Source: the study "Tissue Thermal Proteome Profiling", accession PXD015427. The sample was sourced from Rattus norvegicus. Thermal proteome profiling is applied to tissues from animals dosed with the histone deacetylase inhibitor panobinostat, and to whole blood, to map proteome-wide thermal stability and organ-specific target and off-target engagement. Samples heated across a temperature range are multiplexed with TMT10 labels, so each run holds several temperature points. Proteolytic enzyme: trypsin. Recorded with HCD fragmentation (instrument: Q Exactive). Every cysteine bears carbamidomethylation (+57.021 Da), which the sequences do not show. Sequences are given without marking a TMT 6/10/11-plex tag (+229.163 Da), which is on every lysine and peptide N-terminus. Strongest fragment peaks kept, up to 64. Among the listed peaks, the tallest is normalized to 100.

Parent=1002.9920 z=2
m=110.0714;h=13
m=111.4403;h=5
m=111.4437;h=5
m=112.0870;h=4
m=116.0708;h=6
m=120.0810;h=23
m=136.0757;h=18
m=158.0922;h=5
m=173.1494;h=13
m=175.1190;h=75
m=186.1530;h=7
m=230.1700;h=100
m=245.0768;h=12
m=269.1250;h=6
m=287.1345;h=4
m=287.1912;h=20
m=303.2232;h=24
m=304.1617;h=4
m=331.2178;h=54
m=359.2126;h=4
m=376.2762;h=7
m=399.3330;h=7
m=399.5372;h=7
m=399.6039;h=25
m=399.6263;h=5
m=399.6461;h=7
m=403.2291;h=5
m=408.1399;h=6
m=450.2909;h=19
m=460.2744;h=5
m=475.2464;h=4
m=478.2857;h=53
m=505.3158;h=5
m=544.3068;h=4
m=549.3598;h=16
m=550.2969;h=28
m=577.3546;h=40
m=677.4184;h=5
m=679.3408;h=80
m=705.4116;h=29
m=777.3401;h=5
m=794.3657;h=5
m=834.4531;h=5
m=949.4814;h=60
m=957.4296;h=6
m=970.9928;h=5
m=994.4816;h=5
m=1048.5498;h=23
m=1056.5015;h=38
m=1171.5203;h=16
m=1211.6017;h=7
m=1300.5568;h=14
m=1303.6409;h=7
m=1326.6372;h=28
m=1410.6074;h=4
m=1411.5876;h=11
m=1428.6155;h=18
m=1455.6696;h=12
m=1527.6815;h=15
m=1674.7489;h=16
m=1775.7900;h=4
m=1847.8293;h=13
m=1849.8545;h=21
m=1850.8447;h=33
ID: TFVQEDVYDEFVER 0.99
Theoretical neutral mass: 2003.9679 Da; Precursor mass error: +0.8 ppm; Intensity explained: 79%; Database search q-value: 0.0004; Source protein: Aldehyde dehydrogenase, mitochondrial (Aldh2, P11884); Neutral mass: 2003.969 Da
Identified fragments: {"imm R-NH3": 112.0870, "imm F": 120.0810, "imm Y": 136.0757, "y1-NH3": 158.0922, "y1": 175.1190, "tag ion": 230.1700, "int(ED)": 245.0768, "y2-NH3": 287.1345, "a1": 303.2232, "y2": 304.1617, "b1": 331.2178, "y3": 403.2291, "int(YDE)": 408.1399, "a2": 450.2909, "b2-H2O": 460.2744, "b2": 478.2857, "a3": 549.3598, "y4": 550.2969, "b3": 577.3546, "a4": 677.4184, "y5": 679.3408, "b4": 705.4116, "y6-NH3": 777.3401, "y6": 794.3657, "b5": 834.4531, "b6": 949.4814, "y7": 957.4296, "prec-NH3(2+)": 994.4816, "b7": 1048.5498, "y8": 1056.5015, "y9": 1171.5203, "b8": 1211.6017, "y10": 1300.5568, "b9": 1326.6372, "y11-H2O": 1410.6074, "y11-NH3": 1411.5876, "y11": 1428.6155, "b10": 1455.6696, "y12": 1527.6815, "y13": 1674.7489}